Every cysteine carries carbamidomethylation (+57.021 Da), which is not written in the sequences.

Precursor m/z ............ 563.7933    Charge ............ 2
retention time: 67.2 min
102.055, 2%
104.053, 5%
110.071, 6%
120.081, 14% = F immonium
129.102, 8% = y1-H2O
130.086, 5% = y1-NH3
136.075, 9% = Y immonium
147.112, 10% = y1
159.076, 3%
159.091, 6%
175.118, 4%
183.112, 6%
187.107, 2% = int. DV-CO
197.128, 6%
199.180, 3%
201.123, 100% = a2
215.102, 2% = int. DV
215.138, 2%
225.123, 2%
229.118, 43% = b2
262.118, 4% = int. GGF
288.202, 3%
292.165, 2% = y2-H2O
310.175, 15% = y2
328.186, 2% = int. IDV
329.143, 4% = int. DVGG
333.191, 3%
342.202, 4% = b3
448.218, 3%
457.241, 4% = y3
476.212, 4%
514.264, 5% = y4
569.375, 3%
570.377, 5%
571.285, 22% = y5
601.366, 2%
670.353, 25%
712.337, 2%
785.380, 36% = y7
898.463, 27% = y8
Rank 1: DLIDVGGFYK
Posterior probability: 0.99
Theoretical neutral mass: 1125.5706 Da
Precursor mass error: +1.3 ppm
Matched intensity: 77%
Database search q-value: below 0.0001
Source protein: Ficolin-2-like (LOC116299610, A0A6P8IEA9)
Location: 268-277
Precursor neutral mass: 1125.572 Da
Order taken from the database: D1-L2, D4-V5

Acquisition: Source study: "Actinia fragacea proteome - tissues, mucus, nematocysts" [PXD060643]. Sample: Actinia fragacea. The sample: material: nematocysts; extract: SDT buffer protein extract, trypsin digest. enzyme=trypsin. Measured on Q Exactive HF.